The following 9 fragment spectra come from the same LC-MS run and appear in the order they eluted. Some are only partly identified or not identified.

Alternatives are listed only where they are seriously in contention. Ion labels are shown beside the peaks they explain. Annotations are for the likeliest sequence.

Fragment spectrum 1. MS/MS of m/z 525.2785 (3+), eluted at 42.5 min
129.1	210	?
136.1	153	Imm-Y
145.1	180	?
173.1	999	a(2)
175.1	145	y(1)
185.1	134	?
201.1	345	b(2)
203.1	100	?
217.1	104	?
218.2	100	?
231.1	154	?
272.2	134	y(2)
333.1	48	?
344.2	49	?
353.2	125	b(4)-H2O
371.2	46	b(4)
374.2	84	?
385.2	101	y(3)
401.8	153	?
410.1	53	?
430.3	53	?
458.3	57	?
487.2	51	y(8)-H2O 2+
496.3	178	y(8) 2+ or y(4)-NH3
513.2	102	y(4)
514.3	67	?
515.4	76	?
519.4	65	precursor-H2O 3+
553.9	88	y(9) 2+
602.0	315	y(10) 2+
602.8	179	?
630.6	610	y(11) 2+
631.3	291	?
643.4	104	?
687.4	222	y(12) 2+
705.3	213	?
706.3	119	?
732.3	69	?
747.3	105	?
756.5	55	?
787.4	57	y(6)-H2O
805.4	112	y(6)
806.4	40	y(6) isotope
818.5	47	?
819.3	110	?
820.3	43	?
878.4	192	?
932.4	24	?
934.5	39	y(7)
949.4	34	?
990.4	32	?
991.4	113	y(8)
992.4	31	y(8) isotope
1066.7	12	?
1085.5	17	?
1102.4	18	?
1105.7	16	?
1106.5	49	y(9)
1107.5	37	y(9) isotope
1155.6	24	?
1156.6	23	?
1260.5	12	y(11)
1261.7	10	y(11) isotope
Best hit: SLIGPDGEQ(+0.98)YKLPR [high, 95%]

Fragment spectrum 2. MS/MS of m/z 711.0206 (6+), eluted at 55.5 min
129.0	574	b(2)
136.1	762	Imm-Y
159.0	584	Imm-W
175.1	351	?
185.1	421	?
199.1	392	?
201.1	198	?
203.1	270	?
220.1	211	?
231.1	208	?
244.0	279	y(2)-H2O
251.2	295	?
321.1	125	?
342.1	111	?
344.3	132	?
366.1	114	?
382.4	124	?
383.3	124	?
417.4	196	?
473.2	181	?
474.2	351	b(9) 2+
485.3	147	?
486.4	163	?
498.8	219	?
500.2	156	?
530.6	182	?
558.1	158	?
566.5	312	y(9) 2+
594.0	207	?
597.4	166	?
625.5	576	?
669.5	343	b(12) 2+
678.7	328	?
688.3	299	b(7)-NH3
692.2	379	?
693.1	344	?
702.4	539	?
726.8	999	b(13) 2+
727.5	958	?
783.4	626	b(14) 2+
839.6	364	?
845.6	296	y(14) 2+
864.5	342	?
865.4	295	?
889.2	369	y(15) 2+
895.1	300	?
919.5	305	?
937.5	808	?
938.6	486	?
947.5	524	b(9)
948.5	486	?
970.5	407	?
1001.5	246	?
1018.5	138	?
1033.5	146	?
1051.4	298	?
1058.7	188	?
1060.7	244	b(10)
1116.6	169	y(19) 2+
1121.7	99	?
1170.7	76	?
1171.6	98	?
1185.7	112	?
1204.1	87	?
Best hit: AGSPVHREILYNDIYNWDNEPSTNTLEVHIHNLRDK at M+1 [high, 85%]; alternatively none of these [very low, 15%]

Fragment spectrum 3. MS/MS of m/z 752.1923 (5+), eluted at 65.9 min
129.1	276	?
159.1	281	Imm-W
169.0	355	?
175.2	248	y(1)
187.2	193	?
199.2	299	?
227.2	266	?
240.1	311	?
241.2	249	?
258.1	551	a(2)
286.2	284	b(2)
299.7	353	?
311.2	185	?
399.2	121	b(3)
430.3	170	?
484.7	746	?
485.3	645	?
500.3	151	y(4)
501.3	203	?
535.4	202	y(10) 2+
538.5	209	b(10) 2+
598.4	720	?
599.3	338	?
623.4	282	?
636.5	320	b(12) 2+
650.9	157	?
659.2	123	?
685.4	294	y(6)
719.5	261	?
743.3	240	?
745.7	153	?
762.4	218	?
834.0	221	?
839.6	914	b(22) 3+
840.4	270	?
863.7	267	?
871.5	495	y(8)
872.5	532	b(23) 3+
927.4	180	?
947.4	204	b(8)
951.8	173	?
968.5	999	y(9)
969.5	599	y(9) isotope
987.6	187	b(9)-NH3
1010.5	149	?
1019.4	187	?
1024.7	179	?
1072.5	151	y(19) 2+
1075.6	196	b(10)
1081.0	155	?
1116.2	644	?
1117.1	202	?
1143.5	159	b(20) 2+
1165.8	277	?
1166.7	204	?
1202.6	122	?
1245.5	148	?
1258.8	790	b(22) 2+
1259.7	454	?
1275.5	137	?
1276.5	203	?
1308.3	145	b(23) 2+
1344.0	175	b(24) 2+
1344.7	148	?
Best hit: WVLASRPHGAPVPENFRLEEDDVATPGEGQVLLR at M+2 [high, 85%]; alternatively none of these [very low, 15%]

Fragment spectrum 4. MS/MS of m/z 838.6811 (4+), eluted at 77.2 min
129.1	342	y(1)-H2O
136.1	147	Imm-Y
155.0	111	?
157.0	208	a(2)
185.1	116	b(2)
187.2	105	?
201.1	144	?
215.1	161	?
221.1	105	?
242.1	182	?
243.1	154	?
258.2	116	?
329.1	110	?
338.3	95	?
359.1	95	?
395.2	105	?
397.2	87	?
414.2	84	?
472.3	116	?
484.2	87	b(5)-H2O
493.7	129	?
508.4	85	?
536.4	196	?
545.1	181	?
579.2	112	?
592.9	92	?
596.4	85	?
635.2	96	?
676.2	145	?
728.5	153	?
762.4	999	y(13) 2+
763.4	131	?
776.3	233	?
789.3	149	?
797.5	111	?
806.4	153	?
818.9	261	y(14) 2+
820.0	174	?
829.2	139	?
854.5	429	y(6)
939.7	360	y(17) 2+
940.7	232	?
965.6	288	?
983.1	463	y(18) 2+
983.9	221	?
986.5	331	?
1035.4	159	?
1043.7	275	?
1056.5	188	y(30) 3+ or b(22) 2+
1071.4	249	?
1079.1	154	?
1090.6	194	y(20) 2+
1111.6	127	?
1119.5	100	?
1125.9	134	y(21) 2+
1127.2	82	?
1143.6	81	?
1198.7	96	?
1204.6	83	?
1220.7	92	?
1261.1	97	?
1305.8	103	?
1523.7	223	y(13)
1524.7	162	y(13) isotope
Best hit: ALPGYGDGEIQATISGLALPGETVADQHKQWK at M+1 [high, 90%]

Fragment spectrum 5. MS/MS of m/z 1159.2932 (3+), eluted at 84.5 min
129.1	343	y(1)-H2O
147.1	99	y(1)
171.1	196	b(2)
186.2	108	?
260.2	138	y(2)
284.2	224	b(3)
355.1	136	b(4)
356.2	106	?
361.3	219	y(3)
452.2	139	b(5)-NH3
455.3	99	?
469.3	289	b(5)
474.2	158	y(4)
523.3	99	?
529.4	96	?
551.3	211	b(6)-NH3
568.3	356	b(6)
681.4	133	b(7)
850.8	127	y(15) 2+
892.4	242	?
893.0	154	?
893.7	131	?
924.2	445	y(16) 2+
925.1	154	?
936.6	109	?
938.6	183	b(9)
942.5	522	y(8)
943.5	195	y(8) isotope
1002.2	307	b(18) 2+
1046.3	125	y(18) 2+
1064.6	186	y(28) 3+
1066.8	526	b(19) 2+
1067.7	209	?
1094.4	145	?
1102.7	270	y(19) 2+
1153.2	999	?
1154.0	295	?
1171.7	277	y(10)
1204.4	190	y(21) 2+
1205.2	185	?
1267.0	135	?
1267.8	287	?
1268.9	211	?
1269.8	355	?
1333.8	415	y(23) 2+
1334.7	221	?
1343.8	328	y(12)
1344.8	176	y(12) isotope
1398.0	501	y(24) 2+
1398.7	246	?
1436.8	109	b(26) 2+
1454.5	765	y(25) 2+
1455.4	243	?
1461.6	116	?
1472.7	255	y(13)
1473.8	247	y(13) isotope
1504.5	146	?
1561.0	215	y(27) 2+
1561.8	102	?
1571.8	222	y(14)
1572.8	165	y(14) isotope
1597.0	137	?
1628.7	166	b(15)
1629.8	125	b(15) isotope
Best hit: VAIANVLKEEGFIEDFKVEGDTKPELELTLK at M+1 [high, 90%]

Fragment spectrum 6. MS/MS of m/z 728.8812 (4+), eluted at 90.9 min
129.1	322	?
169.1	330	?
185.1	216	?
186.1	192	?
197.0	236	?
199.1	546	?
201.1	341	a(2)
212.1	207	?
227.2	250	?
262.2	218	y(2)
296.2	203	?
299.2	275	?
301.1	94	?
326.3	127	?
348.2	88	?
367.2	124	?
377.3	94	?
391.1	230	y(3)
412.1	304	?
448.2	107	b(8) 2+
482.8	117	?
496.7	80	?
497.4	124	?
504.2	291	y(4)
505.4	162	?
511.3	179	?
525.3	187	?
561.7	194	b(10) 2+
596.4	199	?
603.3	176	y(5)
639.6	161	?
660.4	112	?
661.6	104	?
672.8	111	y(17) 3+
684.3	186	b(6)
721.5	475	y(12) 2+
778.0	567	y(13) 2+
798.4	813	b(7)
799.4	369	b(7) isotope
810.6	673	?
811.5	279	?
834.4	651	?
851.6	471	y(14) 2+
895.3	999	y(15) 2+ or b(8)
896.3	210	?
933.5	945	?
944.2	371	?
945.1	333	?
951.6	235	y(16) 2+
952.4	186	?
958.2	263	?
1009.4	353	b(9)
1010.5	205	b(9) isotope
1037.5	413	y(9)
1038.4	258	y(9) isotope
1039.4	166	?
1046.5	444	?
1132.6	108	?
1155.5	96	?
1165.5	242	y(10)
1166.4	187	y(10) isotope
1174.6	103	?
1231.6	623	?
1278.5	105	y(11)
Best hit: DLLREGNPNLSFIYLKGDFDVIESR at M+2 [high, 95%]

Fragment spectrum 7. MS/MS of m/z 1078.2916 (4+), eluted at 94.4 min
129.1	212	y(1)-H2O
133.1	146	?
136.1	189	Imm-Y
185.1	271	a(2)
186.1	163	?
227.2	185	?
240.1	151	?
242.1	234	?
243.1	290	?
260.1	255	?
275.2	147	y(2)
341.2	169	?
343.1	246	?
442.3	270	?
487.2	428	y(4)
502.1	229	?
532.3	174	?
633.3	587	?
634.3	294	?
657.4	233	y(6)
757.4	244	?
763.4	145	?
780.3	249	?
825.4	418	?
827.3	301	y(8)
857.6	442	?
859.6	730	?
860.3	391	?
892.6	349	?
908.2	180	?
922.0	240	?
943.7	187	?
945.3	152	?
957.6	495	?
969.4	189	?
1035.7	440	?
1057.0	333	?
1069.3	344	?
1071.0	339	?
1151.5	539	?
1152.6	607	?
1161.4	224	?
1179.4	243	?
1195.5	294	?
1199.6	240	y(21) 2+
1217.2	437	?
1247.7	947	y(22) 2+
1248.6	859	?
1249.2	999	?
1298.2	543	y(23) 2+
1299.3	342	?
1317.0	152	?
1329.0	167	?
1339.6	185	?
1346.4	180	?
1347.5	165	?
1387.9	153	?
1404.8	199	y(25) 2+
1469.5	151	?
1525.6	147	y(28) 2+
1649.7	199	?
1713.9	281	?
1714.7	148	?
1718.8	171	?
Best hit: VLSDNEKLMDDLGANVTPAIYYMSKENTLQQAVGLPDQK at M+1 [high, 90%]

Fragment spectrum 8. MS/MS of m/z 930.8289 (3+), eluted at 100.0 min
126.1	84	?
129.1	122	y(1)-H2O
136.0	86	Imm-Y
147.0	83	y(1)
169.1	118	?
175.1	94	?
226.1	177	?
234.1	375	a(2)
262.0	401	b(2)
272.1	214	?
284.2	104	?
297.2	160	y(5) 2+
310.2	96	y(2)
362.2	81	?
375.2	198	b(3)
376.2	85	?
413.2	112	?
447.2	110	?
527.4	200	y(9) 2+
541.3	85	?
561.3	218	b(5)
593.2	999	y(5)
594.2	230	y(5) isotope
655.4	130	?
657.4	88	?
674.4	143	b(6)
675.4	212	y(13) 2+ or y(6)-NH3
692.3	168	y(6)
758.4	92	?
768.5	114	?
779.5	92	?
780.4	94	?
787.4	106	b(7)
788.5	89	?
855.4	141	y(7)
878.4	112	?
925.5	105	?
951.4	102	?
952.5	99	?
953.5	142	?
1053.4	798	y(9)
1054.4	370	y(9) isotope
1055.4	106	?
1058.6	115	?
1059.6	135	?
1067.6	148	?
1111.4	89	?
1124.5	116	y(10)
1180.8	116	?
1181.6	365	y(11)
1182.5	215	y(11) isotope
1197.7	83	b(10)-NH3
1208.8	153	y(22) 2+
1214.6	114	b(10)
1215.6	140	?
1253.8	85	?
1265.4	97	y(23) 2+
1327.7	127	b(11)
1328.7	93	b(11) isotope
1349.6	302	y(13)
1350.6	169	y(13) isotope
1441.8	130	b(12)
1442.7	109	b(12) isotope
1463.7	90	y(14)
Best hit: NFIDAIIKEK(+42.01)INPAGAPTYVPGEYK [moderate, 65%]; alternatively NFIDAIIK(+42.01)EKINPAGAPTYVPGEYK [very low, 20%]
Too few site-determining ions to place the modification firmly.

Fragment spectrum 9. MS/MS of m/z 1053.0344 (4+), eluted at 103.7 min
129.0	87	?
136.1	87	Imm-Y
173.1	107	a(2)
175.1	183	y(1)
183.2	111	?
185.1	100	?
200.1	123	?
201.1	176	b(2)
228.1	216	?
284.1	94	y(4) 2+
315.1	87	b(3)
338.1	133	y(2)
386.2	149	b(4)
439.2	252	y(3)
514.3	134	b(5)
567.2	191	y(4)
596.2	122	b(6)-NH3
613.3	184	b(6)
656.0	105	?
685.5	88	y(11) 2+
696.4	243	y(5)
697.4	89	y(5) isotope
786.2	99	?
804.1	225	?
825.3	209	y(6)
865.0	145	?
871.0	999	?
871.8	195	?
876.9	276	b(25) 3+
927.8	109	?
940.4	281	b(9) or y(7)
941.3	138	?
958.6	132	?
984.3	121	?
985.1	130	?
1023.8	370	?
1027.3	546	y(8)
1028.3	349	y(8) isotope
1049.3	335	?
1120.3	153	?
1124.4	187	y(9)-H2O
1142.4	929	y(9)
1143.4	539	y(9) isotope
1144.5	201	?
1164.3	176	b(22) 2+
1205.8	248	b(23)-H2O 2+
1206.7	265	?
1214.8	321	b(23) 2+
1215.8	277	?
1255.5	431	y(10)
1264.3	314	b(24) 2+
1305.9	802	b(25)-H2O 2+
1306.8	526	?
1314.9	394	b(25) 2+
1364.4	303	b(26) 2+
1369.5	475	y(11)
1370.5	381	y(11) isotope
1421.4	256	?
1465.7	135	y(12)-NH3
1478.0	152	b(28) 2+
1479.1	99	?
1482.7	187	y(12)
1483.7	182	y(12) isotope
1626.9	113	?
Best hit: LSNAQVIDVTKMPNN(+0.98)GRVIFGATVTVLNLDSDEEQTYR [moderate, 75%]; alternatively LSNAQVIDVTKMPN(+0.98)NGRVIFGATVTVLNLDSDEEQTYR [very low, 15%]; alternatively none of these [very low, 10%]
Too few site-determining ions to place the modification firmly.

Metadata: The protease used was trypsin. MS instrument: Orbitrap Fusion | fragmentation: HCD. Low-resolution MS/MS; allow 0.5 m/z on fragment masses.